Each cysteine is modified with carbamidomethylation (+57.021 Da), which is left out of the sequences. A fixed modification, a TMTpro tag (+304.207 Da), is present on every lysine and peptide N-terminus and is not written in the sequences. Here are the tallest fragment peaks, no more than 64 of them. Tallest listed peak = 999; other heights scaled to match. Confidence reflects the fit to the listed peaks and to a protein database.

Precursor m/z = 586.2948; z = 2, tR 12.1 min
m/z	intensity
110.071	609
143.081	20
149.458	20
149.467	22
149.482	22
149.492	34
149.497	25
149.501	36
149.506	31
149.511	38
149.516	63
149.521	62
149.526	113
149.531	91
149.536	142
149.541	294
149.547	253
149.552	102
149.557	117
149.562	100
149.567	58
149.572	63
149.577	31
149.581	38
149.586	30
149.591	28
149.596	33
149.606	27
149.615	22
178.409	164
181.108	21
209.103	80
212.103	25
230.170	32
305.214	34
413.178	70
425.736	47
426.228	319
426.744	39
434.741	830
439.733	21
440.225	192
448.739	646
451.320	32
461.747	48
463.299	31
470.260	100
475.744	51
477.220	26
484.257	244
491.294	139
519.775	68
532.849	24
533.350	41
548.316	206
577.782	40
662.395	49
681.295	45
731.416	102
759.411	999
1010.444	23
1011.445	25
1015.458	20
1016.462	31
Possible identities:
- WGPNHAAD [95%]
Molecular formula: C46[13C]7H75N13[15N]2O15; Precursor mass error: +0.7 ppm; Bonds covered: 6 of 7; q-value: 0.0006; Species: Homo sapiens; Cleavage: one end was not made by the enzyme; Order not fixed by the main ion series: P3-N4
Assigned peaks:
759.411  b4+
448.739  b5++
110.071  imm. H
484.257  b6++
548.316  b2+
440.225  b5-NH3++
491.294  b1+
731.416  a4+
209.103  int(HA)
413.178  y4+
519.775  b7++
475.744  b6-NH3++
681.295  y7+
577.782  precursor-NH3++
305.214  whole tag
463.299  a1+
212.103  int(PN)
439.733  b5-H2O++
181.108  int(HA-CO)
143.081  int(AA)

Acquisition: The sample material stems from Homo sapiens. Conditions of this sample: strain: HCT116; material: cell lysate; extract: soluble fraction after 48-58 °C heat gradient; multiplexed treatments: water control, O-acetyl-ADP-ribose, ADP-ribose, nicotinamide, NAD, AMP (1 mM each). Enzyme used for proteolysis: trypsin. Acquired on Orbitrap Fusion Lumos with HCD.